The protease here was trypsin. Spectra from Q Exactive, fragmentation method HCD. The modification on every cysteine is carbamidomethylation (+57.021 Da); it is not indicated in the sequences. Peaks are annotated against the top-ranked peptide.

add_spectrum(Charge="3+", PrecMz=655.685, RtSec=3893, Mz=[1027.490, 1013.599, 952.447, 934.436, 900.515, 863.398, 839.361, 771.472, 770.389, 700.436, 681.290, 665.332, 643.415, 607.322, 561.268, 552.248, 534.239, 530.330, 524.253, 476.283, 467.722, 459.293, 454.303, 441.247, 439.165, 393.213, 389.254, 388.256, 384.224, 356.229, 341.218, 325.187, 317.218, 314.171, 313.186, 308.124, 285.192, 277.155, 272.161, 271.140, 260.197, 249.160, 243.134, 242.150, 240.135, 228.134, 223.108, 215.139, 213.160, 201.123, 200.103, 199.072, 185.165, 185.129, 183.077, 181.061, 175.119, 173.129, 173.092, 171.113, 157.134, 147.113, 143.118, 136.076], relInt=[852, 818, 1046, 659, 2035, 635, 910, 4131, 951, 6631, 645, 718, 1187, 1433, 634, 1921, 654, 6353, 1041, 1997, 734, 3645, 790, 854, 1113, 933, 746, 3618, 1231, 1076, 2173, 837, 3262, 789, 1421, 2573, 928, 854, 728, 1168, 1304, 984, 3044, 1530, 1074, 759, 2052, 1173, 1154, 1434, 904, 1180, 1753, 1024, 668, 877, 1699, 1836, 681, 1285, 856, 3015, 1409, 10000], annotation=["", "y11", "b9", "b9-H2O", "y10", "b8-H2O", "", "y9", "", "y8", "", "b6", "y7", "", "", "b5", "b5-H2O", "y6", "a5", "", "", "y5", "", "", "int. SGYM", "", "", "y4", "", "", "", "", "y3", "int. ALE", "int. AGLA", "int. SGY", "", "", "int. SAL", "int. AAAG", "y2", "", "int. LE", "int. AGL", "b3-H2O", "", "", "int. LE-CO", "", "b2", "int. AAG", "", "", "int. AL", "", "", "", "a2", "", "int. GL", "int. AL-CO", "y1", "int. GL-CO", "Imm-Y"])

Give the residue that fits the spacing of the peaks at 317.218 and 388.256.
Measured gap 71.038 versus residue mass 71.037: a match to alanine (A).

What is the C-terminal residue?
Lysine, i.e. K.

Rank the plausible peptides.
ISGYMLESALEAGLAAAGLK (99%)